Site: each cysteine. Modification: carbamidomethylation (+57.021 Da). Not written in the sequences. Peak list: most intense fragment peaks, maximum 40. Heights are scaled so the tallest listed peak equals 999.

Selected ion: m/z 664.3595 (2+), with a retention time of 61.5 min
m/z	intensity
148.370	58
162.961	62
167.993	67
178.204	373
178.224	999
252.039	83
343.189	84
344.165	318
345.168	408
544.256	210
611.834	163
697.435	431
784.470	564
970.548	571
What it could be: {"DK(+114.04)WSPALQIR": "90%"}
Modified residues: a diglycine remnant of ubiquitin on K2; Intensity explained: 40%; Bonds covered: 3 of 9; Measured neutral mass: 1326.704 Da; Order not shown by the fragments: D1-K2, P5-R10
What each peak is:
mz,ion
697.435,y6
784.470,y7
970.548,y8
544.256,b3

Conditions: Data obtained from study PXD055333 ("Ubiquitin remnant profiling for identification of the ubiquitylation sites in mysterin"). This sample is of Homo sapiens origin. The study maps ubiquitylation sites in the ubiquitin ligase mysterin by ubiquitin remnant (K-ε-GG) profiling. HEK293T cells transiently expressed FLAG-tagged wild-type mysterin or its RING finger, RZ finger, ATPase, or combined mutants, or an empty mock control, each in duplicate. Experimental condition: strain: HEK293T; material: cells; extract: K-ε-GG ubiquitin remnant peptide enrichment. The proteins had been digested by trypsin. The mass spectrometer used was Orbitrap Fusion Lumos, with HCD as the fragmentation method.